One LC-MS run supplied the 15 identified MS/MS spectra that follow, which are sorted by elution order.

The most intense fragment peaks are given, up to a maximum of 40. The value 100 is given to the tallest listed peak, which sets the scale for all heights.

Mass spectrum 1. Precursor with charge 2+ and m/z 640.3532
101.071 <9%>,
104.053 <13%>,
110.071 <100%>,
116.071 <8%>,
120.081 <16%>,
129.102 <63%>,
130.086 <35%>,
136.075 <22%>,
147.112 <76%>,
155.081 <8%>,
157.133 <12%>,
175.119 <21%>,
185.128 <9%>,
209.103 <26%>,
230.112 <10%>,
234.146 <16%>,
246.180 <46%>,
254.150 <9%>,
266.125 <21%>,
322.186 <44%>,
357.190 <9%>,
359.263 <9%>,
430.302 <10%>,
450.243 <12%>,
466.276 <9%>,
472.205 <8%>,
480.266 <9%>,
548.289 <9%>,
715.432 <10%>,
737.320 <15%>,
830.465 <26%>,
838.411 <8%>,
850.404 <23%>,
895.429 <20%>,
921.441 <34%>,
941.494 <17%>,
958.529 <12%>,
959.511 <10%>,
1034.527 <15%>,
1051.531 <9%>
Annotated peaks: 147.112 is y1, 246.180 is y2, 359.263 is y3, 430.302 is y4, 715.432 is y7, 830.465 is y8, 958.529 is y9, 548.289 is y10++, 185.128 is b2, 322.186 is b3, 450.243 is b4, 850.404 is b8, 921.441 is b9, 1034.527 is b10, 129.102 is y1-H2O, 130.086 is y1-NH3, 941.494 is y9-NH3, 157.133 is a2, 209.103 is AH internal, 266.125 is HQ internal, 101.071 is Imm-Q, 110.071 is Imm-H
Peptide candidates:
1) LAHQDGEVAIVK: confident, 99%
Elemental formula: C56H94N16O18
Calculated mass: 1278.6932 Da
Error: -1.1 ppm

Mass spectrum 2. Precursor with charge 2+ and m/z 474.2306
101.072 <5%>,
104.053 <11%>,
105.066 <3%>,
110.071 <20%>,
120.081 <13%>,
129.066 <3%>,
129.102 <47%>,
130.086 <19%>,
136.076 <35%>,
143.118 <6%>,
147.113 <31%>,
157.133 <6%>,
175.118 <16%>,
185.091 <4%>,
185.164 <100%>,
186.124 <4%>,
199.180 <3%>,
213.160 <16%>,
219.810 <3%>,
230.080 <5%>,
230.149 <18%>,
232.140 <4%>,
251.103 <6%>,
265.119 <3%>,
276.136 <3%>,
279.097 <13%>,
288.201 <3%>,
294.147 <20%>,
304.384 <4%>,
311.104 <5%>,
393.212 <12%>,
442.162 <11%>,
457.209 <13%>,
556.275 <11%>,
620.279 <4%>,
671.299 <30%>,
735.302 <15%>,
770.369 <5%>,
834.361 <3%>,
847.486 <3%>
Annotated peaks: 147.113 is y1, 294.147 is y2, 457.209 is y3, 620.279 is y4, 735.302 is y5, 834.361 is y6, 213.160 is b2, 129.102 is y1-H2O, 130.086 is y1-NH3, 230.149 is y2-CH4SO, 276.136 is y2-H2O, 393.212 is y3-CH4SO, 556.275 is y4-CH4SO, 671.299 is y5-CH4SO, 770.369 is y6-CH4SO, 185.164 is a2, 251.103 is DY-CO internal, 279.097 is DY internal, 311.104 is YM[Oxidation] internal, 442.162 is DYY internal, 104.053 is Imm-M, 136.076 is Imm-Y
Peptide candidates:
1) LVDYYM[Oxidation]K: confident, 99%
Elemental formula: C44H66N8O13S
Calculated mass: 946.4470 Da
Error: -0.4 ppm

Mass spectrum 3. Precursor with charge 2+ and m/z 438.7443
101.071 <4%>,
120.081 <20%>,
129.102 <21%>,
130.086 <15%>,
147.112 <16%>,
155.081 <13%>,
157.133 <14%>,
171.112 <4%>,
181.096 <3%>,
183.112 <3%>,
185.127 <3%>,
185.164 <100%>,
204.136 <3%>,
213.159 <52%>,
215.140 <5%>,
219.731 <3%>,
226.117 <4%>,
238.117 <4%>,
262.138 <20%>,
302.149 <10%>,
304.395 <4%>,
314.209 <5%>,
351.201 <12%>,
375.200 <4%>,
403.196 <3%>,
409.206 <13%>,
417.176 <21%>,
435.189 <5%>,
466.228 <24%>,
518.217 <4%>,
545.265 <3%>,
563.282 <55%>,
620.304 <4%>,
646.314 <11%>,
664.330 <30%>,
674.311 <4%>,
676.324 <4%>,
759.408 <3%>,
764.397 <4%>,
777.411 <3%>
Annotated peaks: 147.112 is y1, 262.138 is y2, 409.206 is y3, 466.228 is y4, 563.282 is y5, 664.330 is y6, 777.411 is y7, 213.159 is b2, 314.209 is b3, 129.102 is y1-H2O, 130.086 is y1-NH3, 545.265 is y5-H2O, 646.314 is y6-H2O, 759.408 is y7-H2O, 185.164 is a2, 155.081 is PG internal, 215.140 is LT internal, 302.149 is PGF internal, 403.196 is TPGF internal, 417.176 is PGFD internal, 120.081 is Imm-F
Peptide candidates:
1) VLTPGFDK: confident, 99%
Elemental formula: C41H65N9O12
Calculated mass: 875.4753 Da
Error: -1.4 ppm

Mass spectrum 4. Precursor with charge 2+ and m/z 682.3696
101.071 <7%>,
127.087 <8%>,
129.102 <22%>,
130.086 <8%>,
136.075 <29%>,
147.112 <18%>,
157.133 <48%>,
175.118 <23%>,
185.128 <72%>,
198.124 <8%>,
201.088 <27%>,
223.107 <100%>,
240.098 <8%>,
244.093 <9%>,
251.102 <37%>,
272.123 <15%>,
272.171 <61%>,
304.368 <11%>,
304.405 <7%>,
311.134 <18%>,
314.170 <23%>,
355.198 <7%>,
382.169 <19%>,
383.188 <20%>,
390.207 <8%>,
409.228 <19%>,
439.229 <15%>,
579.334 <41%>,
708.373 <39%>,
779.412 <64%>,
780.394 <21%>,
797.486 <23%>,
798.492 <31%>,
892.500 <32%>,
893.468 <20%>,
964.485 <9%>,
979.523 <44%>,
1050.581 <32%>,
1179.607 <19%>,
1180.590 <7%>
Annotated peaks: 175.118 is y1, 272.171 is y2, 409.228 is y3, 579.334 is y5, 708.373 is y6, 779.412 is y7, 390.207 is y7++, 892.500 is y8, 979.523 is y9, 1179.607 is y11, 185.128 is b2, 314.170 is b3, 157.133 is a2, 201.088 is AE internal, 272.123 is AEA internal
Peptide candidates:
1) LAEASLAEGLHPR: confident, 99%
Elemental formula: C59H98N18O19
Calculated mass: 1362.7256 Da
Error: -0.7 ppm

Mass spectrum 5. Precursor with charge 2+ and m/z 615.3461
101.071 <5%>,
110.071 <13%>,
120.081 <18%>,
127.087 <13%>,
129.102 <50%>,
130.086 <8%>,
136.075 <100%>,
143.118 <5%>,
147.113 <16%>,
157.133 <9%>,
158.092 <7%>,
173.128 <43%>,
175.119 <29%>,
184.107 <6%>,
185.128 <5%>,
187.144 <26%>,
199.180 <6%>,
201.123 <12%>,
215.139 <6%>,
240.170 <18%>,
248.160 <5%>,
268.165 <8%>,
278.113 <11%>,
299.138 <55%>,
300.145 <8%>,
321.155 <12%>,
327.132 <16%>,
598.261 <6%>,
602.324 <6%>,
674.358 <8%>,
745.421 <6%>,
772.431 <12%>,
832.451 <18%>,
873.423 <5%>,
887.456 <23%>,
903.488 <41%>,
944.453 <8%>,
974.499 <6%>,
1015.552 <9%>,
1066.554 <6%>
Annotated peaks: 175.119 is y1, 602.324 is y5, 772.431 is y7, 887.456 is y8, 1015.552 is y9, 215.139 is b2, 158.092 is y1-NH3, 187.144 is a2
Peptide candidates:
1) TLKDAVNEALR: confident, 99%
Elemental formula: C52H92N16O18
Calculated mass: 1228.6776 Da
Error: +0.1 ppm

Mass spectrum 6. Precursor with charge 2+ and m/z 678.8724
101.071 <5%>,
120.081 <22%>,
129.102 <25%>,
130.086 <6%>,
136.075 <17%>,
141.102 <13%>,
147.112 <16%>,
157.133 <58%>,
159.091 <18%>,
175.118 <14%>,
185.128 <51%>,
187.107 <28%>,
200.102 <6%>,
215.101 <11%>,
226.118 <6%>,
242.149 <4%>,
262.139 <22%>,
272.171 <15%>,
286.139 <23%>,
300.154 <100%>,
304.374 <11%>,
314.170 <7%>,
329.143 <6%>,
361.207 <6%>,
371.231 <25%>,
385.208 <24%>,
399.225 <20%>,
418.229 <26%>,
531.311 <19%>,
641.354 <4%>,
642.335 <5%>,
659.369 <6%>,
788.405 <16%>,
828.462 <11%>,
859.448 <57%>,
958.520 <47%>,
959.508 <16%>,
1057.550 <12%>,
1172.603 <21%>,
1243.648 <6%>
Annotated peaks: 147.112 is y1, 262.139 is y2, 361.207 is y3, 418.229 is y4, 531.311 is y5, 659.369 is y6, 788.405 is y7, 859.448 is y8, 958.520 is y9, 1172.603 is y11, 1243.648 is y12, 185.128 is b2, 300.154 is b3, 399.225 is b4, 129.102 is y1-H2O, 130.086 is y1-NH3, 641.354 is y6-H2O, 157.133 is a2, 187.107 is DV-CO internal, 215.101 is DV internal, 242.149 is QL internal, 286.139 is ADV internal, 314.170 is DVV internal, 329.143 is AEQ internal, 385.208 is ADVV internal, 101.071 is Imm-Q
Peptide candidates:
1) IADVVAEQLGVDK: confident, 99%
Elemental formula: C59H101N15O21
Calculated mass: 1355.7296 Da
Error: +0.4 ppm

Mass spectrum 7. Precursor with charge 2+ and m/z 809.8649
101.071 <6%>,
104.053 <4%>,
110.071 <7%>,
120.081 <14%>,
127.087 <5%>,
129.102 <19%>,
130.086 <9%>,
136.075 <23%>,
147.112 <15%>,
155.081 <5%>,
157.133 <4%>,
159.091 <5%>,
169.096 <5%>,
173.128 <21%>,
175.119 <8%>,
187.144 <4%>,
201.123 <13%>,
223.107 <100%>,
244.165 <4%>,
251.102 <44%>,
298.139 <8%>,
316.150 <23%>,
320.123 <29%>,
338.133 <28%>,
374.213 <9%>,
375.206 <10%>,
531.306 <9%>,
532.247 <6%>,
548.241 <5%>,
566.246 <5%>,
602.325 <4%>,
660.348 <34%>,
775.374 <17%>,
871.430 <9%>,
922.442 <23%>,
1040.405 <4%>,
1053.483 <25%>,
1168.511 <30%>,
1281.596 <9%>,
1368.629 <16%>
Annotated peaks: 147.112 is y1, 375.206 is y3, 531.306 is y4, 660.348 is y5, 775.374 is y6, 922.442 is y7, 1053.483 is y8, 1168.511 is y9, 1281.596 is y10, 1368.629 is y11, 251.102 is b2, 338.133 is b3, 566.246 is b5, 129.102 is y1-H2O, 130.086 is y1-NH3, 320.123 is b3-H2O, 223.107 is a2, 173.128 is SL-CO internal, 201.123 is SL internal, 298.139 is SLD-H2O internal, 316.150 is SLD internal, 104.053 is Imm-M, 120.081 is Imm-F, 136.075 is Imm-Y
Peptide candidates:
1) SYSLDMFDERPMK: confident, 99%
Elemental formula: C70H107N17O23S2
Calculated mass: 1617.7167 Da
Error: -0.9 ppm

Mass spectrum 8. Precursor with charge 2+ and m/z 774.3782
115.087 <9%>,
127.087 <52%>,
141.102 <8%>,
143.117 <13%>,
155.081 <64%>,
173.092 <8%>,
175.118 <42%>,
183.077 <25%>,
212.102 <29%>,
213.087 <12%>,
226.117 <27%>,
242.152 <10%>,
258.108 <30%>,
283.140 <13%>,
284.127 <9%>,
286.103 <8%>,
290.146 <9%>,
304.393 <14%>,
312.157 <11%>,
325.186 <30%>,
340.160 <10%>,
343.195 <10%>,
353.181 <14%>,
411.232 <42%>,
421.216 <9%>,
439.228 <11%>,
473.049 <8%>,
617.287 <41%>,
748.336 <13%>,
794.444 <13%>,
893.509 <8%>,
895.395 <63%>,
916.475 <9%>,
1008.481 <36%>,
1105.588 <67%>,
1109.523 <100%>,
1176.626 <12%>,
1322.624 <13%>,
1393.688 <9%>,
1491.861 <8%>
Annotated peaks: 175.118 is y1, 290.146 is y2, 617.287 is y5, 748.336 is y6, 895.395 is y7, 1008.481 is y8, 1109.523 is y9, 1322.624 is y12, 1393.688 is y13, 155.081 is b2, 226.117 is b3, 283.140 is b4, 340.160 is b5, 439.228 is b6, 421.216 is b6-H2O, 127.087 is a2, 411.232 is a6
Peptide candidates:
1) GPAGGVTIFMPTEDR: confident, 99%
Elemental formula: C67H106N18O22S
Calculated mass: 1546.7450 Da
Error: -2.0 ppm

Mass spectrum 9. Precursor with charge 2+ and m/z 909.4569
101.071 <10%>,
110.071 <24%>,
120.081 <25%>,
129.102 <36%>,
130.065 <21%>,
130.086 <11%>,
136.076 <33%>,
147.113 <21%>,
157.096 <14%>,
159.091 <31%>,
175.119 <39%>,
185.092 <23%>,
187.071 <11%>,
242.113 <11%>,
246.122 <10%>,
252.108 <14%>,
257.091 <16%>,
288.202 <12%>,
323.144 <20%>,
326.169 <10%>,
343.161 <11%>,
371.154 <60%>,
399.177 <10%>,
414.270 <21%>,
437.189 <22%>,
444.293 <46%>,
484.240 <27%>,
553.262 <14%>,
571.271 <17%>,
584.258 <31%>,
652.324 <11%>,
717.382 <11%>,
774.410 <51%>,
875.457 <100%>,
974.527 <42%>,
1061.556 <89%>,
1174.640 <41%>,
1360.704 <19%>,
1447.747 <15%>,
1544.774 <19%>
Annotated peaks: 175.119 is y1, 288.202 is y2, 444.293 is y4, 717.382 is y7, 774.410 is y8, 875.457 is y9, 974.527 is y10, 1061.556 is y11, 1174.640 is y12, 1360.704 is y14, 1447.747 is y15, 246.122 is a2, 129.102 is GV-CO internal, 157.096 is GV internal, 185.092 is SP internal, 187.071 is GE internal, 242.113 is PSG internal, 371.154 is PSGE internal, 484.240 is PSGEL internal, 571.271 is PSGELS internal, 159.091 is Imm-W
Peptide candidates:
1) WSPSGELSVTGGTDGVLR: confident, 99%
Elemental formula: C78H124N22O28
Calculated mass: 1816.8955 Da
Error: +2.0 ppm

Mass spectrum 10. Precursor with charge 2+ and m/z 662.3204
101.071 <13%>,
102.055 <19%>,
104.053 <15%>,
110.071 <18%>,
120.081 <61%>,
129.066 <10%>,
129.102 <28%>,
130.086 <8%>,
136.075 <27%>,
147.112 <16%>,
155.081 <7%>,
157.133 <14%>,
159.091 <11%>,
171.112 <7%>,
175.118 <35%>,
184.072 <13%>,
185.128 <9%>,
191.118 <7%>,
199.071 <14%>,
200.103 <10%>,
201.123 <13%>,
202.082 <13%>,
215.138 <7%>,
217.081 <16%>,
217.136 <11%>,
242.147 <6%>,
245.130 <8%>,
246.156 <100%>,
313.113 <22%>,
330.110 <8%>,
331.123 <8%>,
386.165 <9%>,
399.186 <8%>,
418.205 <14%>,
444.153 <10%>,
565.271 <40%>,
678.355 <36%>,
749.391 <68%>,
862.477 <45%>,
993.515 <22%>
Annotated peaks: 175.118 is y1, 418.205 is y4, 565.271 is y5, 678.355 is y6, 749.391 is y7, 862.477 is y8, 993.515 is y9, 202.082 is b3, 331.123 is b4, 184.072 is b3-H2O, 313.113 is b4-H2O, 444.153 is b5-H2O, 101.071 is GA-CO internal, 129.066 is GA internal, 157.133 is LA-CO internal, 185.128 is LA internal, 199.071 is SE-H2O internal, 217.081 is SE internal, 217.136 is ML-CO internal, 245.130 is ML internal, 102.055 is Imm-E, 104.053 is Imm-M, 120.081 is Imm-F
Peptide candidates:
1) GGSEMLAIFGADR: confident, 98%
Elemental formula: C56H90N16O19S
Calculated mass: 1322.6289 Da
Error: -2.0 ppm

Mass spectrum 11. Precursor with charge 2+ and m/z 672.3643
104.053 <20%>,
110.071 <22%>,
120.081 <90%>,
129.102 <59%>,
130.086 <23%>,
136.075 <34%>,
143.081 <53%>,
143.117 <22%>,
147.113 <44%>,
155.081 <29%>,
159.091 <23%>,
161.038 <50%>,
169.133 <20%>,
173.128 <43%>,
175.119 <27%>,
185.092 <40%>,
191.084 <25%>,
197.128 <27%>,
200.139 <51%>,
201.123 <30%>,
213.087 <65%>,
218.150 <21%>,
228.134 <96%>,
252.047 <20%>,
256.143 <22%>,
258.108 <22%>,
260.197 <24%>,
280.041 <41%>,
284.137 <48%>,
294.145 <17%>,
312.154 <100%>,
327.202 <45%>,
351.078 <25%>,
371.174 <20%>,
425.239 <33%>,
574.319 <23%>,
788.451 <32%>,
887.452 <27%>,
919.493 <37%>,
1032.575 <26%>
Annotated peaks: 147.113 is y1, 218.150 is y2, 574.319 is y6, 788.451 is y8, 919.493 is y9, 1032.575 is y10, 213.087 is b2, 312.154 is b3, 425.239 is b4, 129.102 is y1-H2O, 130.086 is y1-NH3, 200.139 is y2-H2O, 201.123 is y2-NH3, 294.145 is b3-H2O, 185.092 is a2, 258.108 is GEA internal, 104.053 is Imm-M
Peptide candidates:
1) DPVLMTIGEAVAK: confident, 99%
Elemental formula: C59H102N14O19S
Calculated mass: 1342.7166 Da
Error: -1.9 ppm

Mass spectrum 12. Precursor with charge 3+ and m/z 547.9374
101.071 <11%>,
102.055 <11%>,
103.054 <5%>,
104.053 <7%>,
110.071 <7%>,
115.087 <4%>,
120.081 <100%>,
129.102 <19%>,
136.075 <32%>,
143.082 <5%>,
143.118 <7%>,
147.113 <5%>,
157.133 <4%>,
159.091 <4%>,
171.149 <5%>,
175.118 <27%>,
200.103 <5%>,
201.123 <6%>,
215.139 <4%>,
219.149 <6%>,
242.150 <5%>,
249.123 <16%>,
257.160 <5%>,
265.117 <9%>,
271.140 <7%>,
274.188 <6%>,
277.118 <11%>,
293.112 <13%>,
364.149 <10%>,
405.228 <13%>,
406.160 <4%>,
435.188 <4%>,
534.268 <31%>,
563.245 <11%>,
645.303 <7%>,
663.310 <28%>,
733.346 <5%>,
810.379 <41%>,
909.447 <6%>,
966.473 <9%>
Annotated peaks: 175.118 is y1, 274.188 is y2, 405.228 is y3, 534.268 is y4, 663.310 is y5, 810.379 is y6, 909.447 is y7, 966.473 is y8, 293.112 is b2, 364.149 is b3, 435.188 is b4, 563.245 is b5, 733.346 is b7, 257.160 is y2-NH3, 645.303 is y5-H2O, 265.117 is a2, 115.087 is AA-CO internal, 143.082 is AA internal, 200.103 is AQ internal, 242.150 is QL internal, 249.123 is FE-CO internal, 271.140 is AAQ internal, 277.118 is FE internal, 406.160 is FEE internal, 101.071 is Imm-Q, 102.055 is Imm-E, 104.053 is Imm-M, 120.081 is Imm-F, 136.075 is Imm-Y
Peptide candidates:
1) YEAAQLGVFEEMVR: confident, 99%
Elemental formula: C73H112N18O23S
Calculated mass: 1640.7868 Da
Error: +2.1 ppm

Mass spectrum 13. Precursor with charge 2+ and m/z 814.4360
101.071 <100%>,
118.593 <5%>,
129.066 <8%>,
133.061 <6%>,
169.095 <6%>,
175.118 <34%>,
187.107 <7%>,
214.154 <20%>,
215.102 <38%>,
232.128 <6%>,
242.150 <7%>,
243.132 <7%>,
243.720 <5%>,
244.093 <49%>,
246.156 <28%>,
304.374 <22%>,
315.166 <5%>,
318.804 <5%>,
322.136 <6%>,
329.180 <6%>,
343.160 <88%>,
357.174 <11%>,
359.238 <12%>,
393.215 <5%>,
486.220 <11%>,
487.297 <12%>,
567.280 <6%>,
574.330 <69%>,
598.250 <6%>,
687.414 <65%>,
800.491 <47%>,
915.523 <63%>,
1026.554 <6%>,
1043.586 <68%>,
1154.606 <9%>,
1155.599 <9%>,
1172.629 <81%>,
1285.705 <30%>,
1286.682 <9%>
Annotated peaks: 175.118 is y1, 246.156 is y2, 359.238 is y3, 487.297 is y4, 574.330 is y5, 687.414 is y6, 800.491 is y7, 915.523 is y8, 1043.586 is y9, 1172.629 is y10, 1285.705 is y11, 215.102 is b2, 343.160 is b3, 1026.554 is y9-NH3, 1154.606 is y10-H2O, 1155.599 is y10-NH3, 567.280 is b5-H2O, 187.107 is a2, 315.166 is a3, 214.154 is QL-CO internal, 242.150 is QL internal, 243.132 is LE internal, 244.093 is DQ internal, 329.180 is LSQ internal, 357.174 is DQL internal, 486.220 is DQLE internal, 101.071 is Imm-Q
Peptide candidates:
1) VDQLEQDILSQIAR: confident, 99%
Elemental formula: C69H118N20O25
Calculated mass: 1626.8577 Da
Error: -0.2 ppm

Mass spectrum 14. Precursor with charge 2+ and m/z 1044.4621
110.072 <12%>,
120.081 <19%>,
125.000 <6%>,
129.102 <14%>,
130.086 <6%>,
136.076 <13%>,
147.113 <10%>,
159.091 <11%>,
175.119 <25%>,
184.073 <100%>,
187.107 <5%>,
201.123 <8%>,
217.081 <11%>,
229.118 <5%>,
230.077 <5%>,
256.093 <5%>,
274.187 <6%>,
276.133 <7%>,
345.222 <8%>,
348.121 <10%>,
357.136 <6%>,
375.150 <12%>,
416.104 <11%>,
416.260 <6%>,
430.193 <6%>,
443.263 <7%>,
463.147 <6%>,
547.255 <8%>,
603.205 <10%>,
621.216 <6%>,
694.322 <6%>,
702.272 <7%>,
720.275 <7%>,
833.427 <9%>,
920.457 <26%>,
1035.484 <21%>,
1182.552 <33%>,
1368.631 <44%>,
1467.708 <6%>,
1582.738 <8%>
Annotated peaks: 175.119 is y1, 274.187 is y2, 345.222 is y3, 416.260 is y4, 833.427 is y8, 920.457 is y9, 1035.484 is y10, 1182.552 is y11, 1368.631 is y12, 1467.708 is y13, 1582.738 is y14, 375.150 is b4, 621.216 is b6, 256.093 is b3-H2O, 357.136 is b4-H2O, 603.205 is b6-H2O, 702.272 is b7-H2O, 217.081 is TD internal, 348.121 is DTM internal, 463.147 is DTMD internal, 120.081 is Imm-F, 159.091 is Imm-W
Peptide candidates:
1) GTDTMDVWFDSGSSWAAVR: confident, 99%
Elemental formula: C91H130N24O31S
Calculated mass: 2086.9055 Da
Error: +2.0 ppm

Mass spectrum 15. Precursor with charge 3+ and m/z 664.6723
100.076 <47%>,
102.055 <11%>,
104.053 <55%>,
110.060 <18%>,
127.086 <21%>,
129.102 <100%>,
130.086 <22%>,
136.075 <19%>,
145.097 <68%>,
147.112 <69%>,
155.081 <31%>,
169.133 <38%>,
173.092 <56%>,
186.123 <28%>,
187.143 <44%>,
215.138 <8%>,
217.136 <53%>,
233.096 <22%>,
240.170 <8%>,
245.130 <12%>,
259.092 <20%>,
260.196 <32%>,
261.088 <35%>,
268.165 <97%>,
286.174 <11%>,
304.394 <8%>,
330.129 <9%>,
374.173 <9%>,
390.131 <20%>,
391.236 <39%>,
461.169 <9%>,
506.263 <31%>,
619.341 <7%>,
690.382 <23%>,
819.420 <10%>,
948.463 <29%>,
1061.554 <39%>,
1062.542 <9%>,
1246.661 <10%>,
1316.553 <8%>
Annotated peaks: 147.112 is y1, 260.196 is y2, 391.236 is y3, 506.263 is y4, 619.341 is y5, 690.382 is y6, 819.420 is y7, 948.463 is y8, 1061.554 is y9, 1246.661 is y11, 173.092 is b2, 286.174 is b3, 129.102 is y1-H2O, 130.086 is y1-NH3, 155.081 is b2-H2O, 268.165 is b3-H2O, 145.097 is a2, 186.123 is GK internal, 187.143 is TI-CO internal, 215.138 is TI internal, 217.136 is IM-CO internal, 233.096 is ME-CO internal, 245.130 is IM internal, 259.092 is EE internal, 261.088 is ME internal, 330.129 is EEA internal, 374.173 is IME internal, 390.131 is MEE internal, 461.169 is MEEA internal, 102.055 is Imm-E, 104.053 is Imm-M
Peptide candidates:
1) ATIMEEAGKLEEALDMLK: confident, 99%
Elemental formula: C85H146N20O30S2
Calculated mass: 1990.9955 Da
Error: -0.2 ppm

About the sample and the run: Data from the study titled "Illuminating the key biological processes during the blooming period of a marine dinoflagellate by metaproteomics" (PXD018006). Derived from Prorocentrum donghaiense. Experimental condition: material: cells (field phytoplankton); setting: coastal sea, dinoflagellate bloom area; extract: tryptic peptides, high-pH reversed-phase fraction. The protease used was trypsin. Spectra were acquired by HCD fragmentation; the instrument was Q Exactive HF.